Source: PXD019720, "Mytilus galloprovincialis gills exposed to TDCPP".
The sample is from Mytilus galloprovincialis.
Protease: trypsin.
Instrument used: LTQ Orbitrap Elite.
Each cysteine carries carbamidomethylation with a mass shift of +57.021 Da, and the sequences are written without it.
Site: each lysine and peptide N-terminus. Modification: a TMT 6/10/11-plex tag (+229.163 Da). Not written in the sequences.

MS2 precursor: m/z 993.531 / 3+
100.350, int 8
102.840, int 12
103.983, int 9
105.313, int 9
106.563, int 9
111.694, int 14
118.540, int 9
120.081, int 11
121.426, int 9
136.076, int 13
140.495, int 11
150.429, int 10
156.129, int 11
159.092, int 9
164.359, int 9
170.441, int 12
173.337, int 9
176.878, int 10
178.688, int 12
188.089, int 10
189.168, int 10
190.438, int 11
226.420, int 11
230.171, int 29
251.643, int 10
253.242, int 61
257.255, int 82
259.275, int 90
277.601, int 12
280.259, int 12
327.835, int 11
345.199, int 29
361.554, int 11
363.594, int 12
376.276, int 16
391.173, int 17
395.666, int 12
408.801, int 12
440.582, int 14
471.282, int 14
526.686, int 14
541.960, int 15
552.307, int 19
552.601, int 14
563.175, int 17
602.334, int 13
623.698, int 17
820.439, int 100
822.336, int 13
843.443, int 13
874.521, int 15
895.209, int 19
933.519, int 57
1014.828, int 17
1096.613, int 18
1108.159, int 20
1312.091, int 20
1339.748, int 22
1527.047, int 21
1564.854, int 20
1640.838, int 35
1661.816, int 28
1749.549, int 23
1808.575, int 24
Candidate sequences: {"DIGSFALYEIWDSEENFKK": "90%"}
Share of listed intensity explained: 27%
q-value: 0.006
From protein: EF-hand domain-containing protein (MGAL_10B051891, A0A8B6DN95)
Neutral mass: 2977.571 Da
Residues the ladder does not order: I2-S4, F5-A6, Y8-I10, W11-D12, S13-K18
Annotated peaks:
100.350, int 8 ?
102.840, int 12 ?
103.983, int 9 ?
105.313, int 9 ?
106.563, int 9 ?
111.694, int 14 ?
118.540, int 9 ?
120.081, int 11 immonium F
121.426, int 9 ?
136.076, int 13 immonium Y
140.495, int 11 ?
150.429, int 10 ?
156.129, int 11 ?
159.092, int 9 immonium W
164.359, int 9 ?
170.441, int 12 ?
173.337, int 9 ?
176.878, int 10 ?
178.688, int 12 ?
188.089, int 10 ?
189.168, int 10 ?
190.438, int 11 ?
226.420, int 11 ?
230.171, int 29 whole tag
251.643, int 10 ?
253.242, int 61 ?
257.255, int 82 ?
259.275, int 90 ?
277.601, int 12 ?
280.259, int 12 ?
327.835, int 11 ?
345.199, int 29 b1
361.554, int 11 ?
363.594, int 12 ?
376.276, int 16 y1
391.173, int 17 ?
395.666, int 12 ?
408.801, int 12 ?
440.582, int 14 ?
471.282, int 14 ?
526.686, int 14 ?
541.960, int 15 ?
552.307, int 19 ?
552.601, int 14 ?
563.175, int 17 ?
602.334, int 13 b4
623.698, int 17 ?
820.439, int 100 b6
822.336, int 13 ?
843.443, int 13 ?
874.521, int 15 ?
895.209, int 19 ?
933.519, int 57 b7
1014.828, int 17 ?
1096.613, int 18 ?
1108.159, int 20 ?
1312.091, int 20 ?
1339.748, int 22 y7
1527.047, int 21 ?
1564.854, int 20 ?
1640.838, int 35 y9
1661.816, int 28 ?
1749.549, int 23 ?
1808.575, int 24 ?